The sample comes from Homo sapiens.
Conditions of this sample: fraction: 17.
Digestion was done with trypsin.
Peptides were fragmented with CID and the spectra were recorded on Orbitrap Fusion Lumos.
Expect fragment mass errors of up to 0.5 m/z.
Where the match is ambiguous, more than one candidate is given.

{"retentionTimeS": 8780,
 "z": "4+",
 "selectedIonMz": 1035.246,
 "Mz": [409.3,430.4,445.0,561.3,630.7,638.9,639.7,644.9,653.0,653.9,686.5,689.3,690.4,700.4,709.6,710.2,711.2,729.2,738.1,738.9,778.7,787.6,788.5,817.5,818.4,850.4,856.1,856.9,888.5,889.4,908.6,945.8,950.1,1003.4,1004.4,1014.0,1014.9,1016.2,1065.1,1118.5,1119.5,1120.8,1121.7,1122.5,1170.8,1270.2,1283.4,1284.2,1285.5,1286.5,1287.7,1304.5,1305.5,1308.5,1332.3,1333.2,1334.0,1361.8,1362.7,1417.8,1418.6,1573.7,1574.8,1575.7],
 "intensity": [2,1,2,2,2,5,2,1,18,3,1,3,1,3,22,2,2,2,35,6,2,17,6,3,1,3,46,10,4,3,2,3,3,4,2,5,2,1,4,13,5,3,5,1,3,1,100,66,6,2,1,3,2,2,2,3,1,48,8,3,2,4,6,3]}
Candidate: [TMT6plex]-EAMQQADDWLGVPQVITPEEIIHPDVDEHSVM[Oxidation]TY, probability 0.90; alternatively [TMT6plex]-EAMQQADDWLGVPQVITPEEIIHP[Oxidation]DVDEHSVMTY, probability 0.05
Positional isomers that this scan does not fully resolve.
Mods: a TMT 6/10/11-plex tag on the N-terminus and oxidation on M32; Elemental formula: C179[13C]4H278N43[15N]O61S2; Calculated monoisotopic mass: 4136.9550 Da; Explained intensity: 55%; Bonds covered: 11 of 33; From protein: Filamin-B (FLNB, O75369); Taxon: Homo sapiens; Neutral mass: 4136.955 Da; Termini: one end was not made by the enzyme; Residues the ladder does not order: E1-M3, Q5-A6, P13-Q14, V15-T17, P18-Y34
Annotated peaks for the first candidate: 561.3 (b3), 653.0 (b9²⁺), 689.3 (b4), 690.4 (b4+i), 709.6 (b10²⁺), 738.1 (b11²⁺), 787.6 (b12²⁺), 856.1 (y22³⁺), 888.5 (b6), 1003.4 (b7), 1004.4 (b7+i), 1014.0 (y17²⁺), 1118.5 (b8), 1119.5 (b8+i), 1170.8 (y20²⁺), 1283.4 (y22²⁺), 1304.5 (b9), 1305.5 (b9+i), 1573.7 (b12)